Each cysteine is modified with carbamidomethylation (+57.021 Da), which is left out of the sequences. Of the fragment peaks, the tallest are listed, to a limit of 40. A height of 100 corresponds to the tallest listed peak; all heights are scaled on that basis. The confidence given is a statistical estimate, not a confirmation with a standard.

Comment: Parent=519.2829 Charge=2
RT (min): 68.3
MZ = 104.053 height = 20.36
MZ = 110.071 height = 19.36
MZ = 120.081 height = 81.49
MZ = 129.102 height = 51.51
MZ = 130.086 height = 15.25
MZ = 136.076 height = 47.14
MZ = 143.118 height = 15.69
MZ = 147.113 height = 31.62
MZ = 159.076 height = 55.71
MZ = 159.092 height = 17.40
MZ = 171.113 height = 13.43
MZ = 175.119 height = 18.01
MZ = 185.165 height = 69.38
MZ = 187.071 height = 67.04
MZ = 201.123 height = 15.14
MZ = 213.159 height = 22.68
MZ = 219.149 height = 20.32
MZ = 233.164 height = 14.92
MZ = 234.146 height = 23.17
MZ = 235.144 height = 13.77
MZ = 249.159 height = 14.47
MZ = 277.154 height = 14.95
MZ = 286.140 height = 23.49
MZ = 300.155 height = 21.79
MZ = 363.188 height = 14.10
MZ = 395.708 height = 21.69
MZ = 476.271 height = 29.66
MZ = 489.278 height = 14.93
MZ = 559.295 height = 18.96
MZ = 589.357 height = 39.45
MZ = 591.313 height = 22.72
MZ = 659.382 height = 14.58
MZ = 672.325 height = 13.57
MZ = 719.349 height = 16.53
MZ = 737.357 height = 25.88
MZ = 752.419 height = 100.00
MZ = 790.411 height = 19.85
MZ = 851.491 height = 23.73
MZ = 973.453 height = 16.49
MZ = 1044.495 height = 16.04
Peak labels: y(6)+ (752.419); b(2)+ (187.071); a(2)+ (159.076); y(1)-H2O+ (129.102); imm(Y) (136.076); y(5)+ (589.357); y(1)+ (147.113); y(4)+ (476.271); y(7)+ (851.491); b(3)+ (286.140); y(2)+ (234.146); int(AV-CO) (143.118); y(1)-NH3+ (130.086); int(YL) (277.154); int(YL-CO) (249.159); y(3)+ (363.188); int(AV) (171.113)
Call: DAVYLLESK, 0.90
Molecular formula: C47H76N10O16 | Calculated monoisotopic mass: 1036.5441 Da | Precursor error: +6.9 ppm | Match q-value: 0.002 | Observed mass: 1036.551 Da | Order not fixed by the main ion series: D1-A2

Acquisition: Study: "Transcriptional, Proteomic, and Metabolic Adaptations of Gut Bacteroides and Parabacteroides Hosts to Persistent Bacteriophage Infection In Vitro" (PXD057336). Peptides were produced with trypsin as the protease. MS instrument: Orbitrap Exploris 480 | fragmentation: HCD.